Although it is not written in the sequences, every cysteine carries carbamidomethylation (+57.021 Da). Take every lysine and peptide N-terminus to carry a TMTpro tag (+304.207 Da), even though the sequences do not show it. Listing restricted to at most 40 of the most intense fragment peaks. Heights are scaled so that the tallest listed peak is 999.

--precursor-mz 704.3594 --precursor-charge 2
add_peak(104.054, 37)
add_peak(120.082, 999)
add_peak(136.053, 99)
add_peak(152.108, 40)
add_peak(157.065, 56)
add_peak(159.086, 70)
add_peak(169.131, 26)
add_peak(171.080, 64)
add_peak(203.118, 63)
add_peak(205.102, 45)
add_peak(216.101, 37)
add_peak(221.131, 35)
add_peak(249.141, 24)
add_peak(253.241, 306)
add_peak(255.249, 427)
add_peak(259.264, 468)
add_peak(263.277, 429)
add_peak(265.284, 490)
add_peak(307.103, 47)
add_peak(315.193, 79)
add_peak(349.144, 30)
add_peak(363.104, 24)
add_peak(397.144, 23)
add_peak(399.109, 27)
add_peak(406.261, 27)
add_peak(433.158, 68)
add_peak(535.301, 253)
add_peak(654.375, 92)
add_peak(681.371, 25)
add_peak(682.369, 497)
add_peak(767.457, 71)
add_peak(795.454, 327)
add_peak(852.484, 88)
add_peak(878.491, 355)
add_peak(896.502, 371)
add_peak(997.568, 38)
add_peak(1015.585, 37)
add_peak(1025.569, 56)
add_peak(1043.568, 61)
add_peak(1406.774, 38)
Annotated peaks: 104.054 [immonium M], 120.082 [immonium F], 406.261 [b1], 535.301 [b2], 654.375 [a3], 682.369 [b3], 767.457 [a4], 795.454 [b4], 878.491 [b5-H2O], 896.502 [b5], 1043.568 [b6]
Potential peptides: {"TEFLTFMNT": "99%"}
Modified residues: only the fixed ones; Molecular formula: C58[13C]7H99N11[15N]2O19S; Monoisotopic mass: 1406.7076 Da; Bond coverage: 6 of 8; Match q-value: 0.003; Order taken from the database: M7-T9

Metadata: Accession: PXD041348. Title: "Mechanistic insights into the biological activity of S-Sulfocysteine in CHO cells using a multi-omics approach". Organism of origin: Cricetulus griseus. Sample conditions: run type: fraction series; strain: CHO-K1 GS; material: cells; extract: tryptic peptides, high pH reversed-phase fraction; fraction: fraction 3. The proteins underwent trypsin digestion. The measurements were made on timsTOF Pro.